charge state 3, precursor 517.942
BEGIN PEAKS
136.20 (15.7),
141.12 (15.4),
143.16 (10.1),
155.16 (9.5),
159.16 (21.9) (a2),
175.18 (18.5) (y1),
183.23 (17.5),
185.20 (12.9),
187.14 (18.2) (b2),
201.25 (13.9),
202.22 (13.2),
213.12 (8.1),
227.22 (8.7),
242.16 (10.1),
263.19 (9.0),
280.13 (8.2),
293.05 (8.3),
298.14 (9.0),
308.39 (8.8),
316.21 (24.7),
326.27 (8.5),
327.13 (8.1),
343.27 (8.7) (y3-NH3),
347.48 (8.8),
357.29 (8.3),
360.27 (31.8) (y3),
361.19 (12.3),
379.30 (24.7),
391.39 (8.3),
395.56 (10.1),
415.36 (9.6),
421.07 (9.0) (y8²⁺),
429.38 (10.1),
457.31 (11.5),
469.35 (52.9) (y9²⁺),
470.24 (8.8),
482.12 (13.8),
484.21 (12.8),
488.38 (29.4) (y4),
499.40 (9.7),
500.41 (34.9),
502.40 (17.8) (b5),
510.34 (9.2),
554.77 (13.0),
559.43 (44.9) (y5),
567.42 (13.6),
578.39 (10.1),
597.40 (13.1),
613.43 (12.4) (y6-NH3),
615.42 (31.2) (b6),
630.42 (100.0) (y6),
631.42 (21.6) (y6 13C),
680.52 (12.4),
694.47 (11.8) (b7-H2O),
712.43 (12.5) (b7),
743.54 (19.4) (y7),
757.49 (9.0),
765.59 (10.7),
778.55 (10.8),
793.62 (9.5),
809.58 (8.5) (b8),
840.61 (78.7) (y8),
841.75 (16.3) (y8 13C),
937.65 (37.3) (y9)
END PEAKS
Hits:
- ADLSDLPPIAAQGQR | very high, 99%
Mods: none; Elemental formula: C66H110N20O23; Monoisotopic mass: 1550.8053 Da; Explained intensity: 54%; Bond coverage: 10 of 14; Species: Deinococcus radiodurans; Neutral mass: 1550.804 Da; Residues the ladder does not order: A1-D2, L3-D5, G13-Q14

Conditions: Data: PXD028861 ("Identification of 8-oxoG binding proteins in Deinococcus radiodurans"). Sample origin: Deinococcus radiodurans R1 = ATCC 13939 = DSM 20539. The sample: strain: R1 (ATCC 13939); material: whole-cell lysate; genotype: wild type; treatment: 8-oxoG-modified RNA bait; medium: TGY; time: harvested at OD600 0.8; extract: RNA affinity pull-down eluate. Proteolysis: trypsin. Fragmentation = HCD. Low-resolution MS/MS; allow 0.5 m/z on fragment masses.